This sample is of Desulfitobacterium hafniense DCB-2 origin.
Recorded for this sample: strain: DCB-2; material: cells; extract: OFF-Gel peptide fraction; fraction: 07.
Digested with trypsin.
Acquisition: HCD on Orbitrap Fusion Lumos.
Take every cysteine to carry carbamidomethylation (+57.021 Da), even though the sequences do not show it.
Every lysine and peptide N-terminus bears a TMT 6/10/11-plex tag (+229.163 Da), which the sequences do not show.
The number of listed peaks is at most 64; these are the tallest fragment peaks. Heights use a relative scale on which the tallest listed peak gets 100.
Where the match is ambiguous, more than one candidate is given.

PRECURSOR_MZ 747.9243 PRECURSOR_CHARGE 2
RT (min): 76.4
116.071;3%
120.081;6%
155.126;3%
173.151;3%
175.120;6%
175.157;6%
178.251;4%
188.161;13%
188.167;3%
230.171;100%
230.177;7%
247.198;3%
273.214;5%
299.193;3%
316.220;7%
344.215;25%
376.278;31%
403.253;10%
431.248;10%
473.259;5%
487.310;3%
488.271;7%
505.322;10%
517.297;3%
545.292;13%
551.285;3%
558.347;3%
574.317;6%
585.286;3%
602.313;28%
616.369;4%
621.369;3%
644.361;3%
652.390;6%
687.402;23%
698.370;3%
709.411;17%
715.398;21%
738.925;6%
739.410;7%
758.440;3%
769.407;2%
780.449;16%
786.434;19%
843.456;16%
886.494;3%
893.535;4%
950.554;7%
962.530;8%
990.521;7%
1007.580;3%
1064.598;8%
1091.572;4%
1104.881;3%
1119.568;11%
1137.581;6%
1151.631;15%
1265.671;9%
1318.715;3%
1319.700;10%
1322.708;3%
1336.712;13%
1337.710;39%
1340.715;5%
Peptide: NSGGGLAGFEK [secure, 99%]
Mods: only the fixed ones | Molecular formula: C60[13C]8H109N15[15N]2O20 | Share of listed intensity explained: 73% | Backbone bonds with an ion: 10 of 10 | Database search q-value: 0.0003 | Protein match: L-lactate permease (Dhaf_3390, B8G2Q8) | Protein's organism: Desulfitobacterium hafniense
What each peak is: 230.17 (intact tag); 376.28 (y(1)); 602.31 (b(5)); 344.22 (b(1)); 687.40 (a(6)); 715.40 (b(6)); 786.43 (b(7)); 709.41 (y(4)); 780.45 (y(5)); 843.46 (b(8)); 1151.63 (y(10)); 545.29 (b(4)); 1119.57 (b(10)); 505.32 (y(2)); 431.25 (b(2)); 403.25 (a(2)); 962.53 (a(9)); 1064.60 (y(9)); 316.22 (a(1)); 990.52 (b(9)); 488.27 (b(3)); 950.55 (y(7)); 739.41 (p-NH3^2+); 738.93 (p-H2O^2+); 652.39 (y(3)); 574.32 (a(5)); 120.08 (Imm-F); 893.54 (y(6)); 1091.57 (a(10)); 487.31 (y(2)-H2O); 585.29 (b(5)-NH3); 517.30 (a(4)); 758.44 (a(7)); 1007.58 (y(8)); 698.37 (b(6)-NH3); 769.41 (b(7)-NH3)